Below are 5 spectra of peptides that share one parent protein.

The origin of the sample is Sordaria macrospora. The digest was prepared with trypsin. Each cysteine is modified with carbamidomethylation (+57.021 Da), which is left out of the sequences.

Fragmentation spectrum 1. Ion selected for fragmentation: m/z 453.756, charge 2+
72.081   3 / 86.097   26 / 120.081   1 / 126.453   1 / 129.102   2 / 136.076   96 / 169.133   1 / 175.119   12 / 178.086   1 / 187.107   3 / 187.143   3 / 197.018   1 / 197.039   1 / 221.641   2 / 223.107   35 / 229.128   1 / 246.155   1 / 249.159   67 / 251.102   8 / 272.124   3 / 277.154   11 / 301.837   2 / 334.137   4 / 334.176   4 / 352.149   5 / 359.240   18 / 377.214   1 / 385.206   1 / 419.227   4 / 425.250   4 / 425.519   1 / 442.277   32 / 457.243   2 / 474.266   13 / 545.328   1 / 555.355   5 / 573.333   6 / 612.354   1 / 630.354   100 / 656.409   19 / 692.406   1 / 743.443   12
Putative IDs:
1. SYTLPGLR	0.95
Interpreted peaks:
  136.08 imm Y
  223.11 a2
  442.28 y4
  86.10 imm L/I
  656.41 y6
  175.12 y1
  251.10 b2
  352.15 b3
  555.36 y5
  425.25 y4-NH3
  334.14 b3-H2O
  221.64 y4^2

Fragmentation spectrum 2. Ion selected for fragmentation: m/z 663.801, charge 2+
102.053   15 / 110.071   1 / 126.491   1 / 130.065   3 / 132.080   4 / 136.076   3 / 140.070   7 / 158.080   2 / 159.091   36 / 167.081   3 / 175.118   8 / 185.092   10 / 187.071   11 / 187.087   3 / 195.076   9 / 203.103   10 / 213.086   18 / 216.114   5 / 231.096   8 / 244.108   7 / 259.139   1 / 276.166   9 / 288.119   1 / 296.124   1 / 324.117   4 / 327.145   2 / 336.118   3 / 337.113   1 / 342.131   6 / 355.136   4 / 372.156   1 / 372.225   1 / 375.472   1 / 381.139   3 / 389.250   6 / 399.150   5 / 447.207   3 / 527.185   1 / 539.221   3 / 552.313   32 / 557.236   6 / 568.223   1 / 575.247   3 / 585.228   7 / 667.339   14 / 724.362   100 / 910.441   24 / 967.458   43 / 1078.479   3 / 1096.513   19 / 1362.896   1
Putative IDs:
1. ETEGWGDYLTR	0.99
Interpreted peaks:
  724.36 y6
  967.46 y8
  159.09 imm W
  552.31 y4
  910.44 y7
  1096.51 y9
  213.09 b2-H2O
  102.05 a1
  667.34 y5
  187.07 int. EG
  203.10 a2
  276.17 y2
  231.10 b2
  175.12 y1
  244.11 int. GW
  585.23 b5-H2O
  342.13 b3-H2O
  389.25 y3
  399.15 b4-H2O
  216.11 int. GW-CO
  447.21 y7-NH3^2
  136.08 imm Y
  336.12 int. GDY
  259.14 y2-NH3
  288.12 int. TEG
  372.23 y3-NH3

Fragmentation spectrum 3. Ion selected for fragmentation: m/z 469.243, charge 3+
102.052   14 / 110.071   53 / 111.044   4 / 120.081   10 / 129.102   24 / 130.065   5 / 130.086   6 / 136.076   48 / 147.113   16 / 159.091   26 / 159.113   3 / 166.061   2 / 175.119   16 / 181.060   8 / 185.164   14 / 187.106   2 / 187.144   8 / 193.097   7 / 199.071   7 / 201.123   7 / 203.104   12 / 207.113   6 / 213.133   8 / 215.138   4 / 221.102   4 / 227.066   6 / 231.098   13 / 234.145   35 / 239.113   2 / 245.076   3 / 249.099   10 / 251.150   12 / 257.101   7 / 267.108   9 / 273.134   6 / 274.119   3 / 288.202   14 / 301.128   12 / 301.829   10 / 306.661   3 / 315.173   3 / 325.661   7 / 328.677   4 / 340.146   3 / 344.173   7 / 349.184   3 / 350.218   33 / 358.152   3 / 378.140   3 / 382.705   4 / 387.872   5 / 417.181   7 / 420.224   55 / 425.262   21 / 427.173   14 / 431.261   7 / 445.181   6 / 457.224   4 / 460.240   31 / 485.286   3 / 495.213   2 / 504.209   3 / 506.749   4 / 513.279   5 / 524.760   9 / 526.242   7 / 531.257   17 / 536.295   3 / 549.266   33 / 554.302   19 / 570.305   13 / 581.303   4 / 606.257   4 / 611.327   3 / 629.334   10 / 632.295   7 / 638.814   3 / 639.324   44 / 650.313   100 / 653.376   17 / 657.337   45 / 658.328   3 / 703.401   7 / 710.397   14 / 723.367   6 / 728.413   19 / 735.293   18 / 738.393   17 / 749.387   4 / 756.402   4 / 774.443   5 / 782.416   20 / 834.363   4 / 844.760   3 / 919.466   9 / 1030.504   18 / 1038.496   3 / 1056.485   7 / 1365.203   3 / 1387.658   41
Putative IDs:
1. VIHYGSVTEWSK	0.99
Interpreted peaks:
  650.31 y5
  420.22 y3
  110.07 imm H
  136.08 imm Y
  657.34 b6
  639.32 b6-H2O
  234.15 y2
  549.27 y4
  350.22 b3
  159.09 imm W
  129.10 y1-H2O
  728.41 a7
  531.26 y4-H2O
  738.39 b7-H2O
  147.11 y1
  185.16 a2
  231.10 int. TE
  570.31 b5
  251.15 int. IH
  301.13 int. HY
  203.10 int. TE-CO
  201.12 int. VT
  325.66 y5^2
  130.09 y1-NH3
  445.18 int. HYGS
  273.13 int. HY-CO
  513.28 b4
  749.39 y6
  756.40 b7
  358.15 int. HYG
  504.21 int. TEWS
  274.12 int. WS
  159.11 int. SV-CO
  1038.50 y9-H2O
  485.29 a4
  187.11 int. SV

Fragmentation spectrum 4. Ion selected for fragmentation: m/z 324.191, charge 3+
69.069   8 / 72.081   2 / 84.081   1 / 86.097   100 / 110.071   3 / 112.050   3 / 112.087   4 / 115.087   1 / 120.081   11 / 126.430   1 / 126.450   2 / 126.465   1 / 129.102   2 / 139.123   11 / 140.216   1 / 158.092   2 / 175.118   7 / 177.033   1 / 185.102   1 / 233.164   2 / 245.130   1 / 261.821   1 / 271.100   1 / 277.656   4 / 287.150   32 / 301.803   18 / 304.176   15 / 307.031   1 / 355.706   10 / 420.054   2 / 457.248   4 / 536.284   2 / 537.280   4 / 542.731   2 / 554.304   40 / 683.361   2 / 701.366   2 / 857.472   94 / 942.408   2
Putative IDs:
1. IFRPPNAR	0.99
Interpreted peaks:
  86.10 imm L/I
  857.47 y7
  554.30 y5
  304.18 int. FR
  120.08 imm F
  355.71 y6^2
  175.12 y1
  457.25 y4
  112.09 imm R-NH3
  277.66 y5^2
  537.28 y5-NH3
  233.16 a2
  158.09 y1-NH3

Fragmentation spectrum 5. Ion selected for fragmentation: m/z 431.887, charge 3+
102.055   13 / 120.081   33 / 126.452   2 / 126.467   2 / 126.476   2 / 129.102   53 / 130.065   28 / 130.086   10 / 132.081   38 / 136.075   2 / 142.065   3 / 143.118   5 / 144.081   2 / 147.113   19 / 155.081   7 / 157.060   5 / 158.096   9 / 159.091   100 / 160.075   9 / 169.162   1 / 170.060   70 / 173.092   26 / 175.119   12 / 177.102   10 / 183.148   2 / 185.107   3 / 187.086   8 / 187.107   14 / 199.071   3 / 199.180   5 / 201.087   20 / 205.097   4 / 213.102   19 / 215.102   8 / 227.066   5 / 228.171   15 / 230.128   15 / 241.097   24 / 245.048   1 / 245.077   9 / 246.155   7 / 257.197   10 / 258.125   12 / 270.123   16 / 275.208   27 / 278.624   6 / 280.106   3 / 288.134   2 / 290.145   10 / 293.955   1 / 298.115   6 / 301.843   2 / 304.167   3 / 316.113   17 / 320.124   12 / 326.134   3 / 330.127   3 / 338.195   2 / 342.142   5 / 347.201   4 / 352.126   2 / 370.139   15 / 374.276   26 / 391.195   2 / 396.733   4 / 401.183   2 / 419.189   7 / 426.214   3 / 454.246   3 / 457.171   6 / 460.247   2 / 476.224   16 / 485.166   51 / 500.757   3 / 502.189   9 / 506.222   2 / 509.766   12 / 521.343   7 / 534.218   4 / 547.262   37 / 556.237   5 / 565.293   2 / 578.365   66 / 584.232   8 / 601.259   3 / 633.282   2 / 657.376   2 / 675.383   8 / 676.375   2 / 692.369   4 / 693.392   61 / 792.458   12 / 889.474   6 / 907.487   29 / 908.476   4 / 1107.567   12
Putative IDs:
1. WAEDVDGFVKK	0.99
Interpreted peaks:
  159.09 imm W
  578.37 y5
  693.39 y6
  129.10 y1-H2O
  120.08 imm F
  907.49 y8
  275.21 y2
  173.09 int. AE-CO
  374.28 y3
  201.09 int. AE
  147.11 y1
  316.11 int. AED
  230.13 a2
  228.17 int. VK
  187.11 int. DV-CO
  102.06 imm E
  509.77 y9-H2O^2
  320.12 int. DGF
  792.46 y7
  258.13 b2
  1107.57 y10
  177.10 int. GF-CO
  130.09 y1-NH3
  257.20 y2-H2O
  245.08 int. ED
  502.19 b4
  675.38 y6-H2O
  215.10 int. DV
  521.34 y4
  419.19 int. VDGF
  889.47 y8-H2O
  227.07 int. ED-H2O
  396.73 y7^2
  205.10 int. GF
  347.20 y6^2
  426.21 parent-NH3^3
  454.25 y8^2
  304.17 int. GFV
  601.26 b5
  330.13 int. DVD
  338.20 y6-H2O^2

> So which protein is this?
Lethal giant larvae (Lgl)-like C-terminal domain-containing protein (SMACR_08603, A0A8S8ZWF4).

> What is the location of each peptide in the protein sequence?
VIHYGSVTEWSK (615-626), IFRPPNAR (747-754), SYTLPGLR (796-803), ETEGWGDYLTR (938-948), WAEDVDGFVKK (974-984).

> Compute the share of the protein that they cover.
Coverage by residue: 50 of 999 (5%).